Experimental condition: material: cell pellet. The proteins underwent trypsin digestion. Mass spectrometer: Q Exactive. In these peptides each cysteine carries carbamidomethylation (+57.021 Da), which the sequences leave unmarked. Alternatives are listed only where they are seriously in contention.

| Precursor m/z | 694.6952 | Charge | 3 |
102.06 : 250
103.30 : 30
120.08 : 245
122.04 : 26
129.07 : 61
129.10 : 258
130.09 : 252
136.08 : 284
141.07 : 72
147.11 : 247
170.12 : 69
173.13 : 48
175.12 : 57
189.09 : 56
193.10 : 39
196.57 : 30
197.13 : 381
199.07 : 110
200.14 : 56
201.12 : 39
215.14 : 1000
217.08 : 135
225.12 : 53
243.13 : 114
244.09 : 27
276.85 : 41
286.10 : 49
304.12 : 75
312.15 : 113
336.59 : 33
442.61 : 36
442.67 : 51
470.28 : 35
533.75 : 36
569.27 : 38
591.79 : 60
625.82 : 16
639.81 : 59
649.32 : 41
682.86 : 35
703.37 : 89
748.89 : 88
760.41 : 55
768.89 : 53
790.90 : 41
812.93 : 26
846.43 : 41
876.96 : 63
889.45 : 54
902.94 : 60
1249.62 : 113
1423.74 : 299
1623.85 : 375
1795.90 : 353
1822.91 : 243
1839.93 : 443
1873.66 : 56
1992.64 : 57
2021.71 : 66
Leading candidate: none found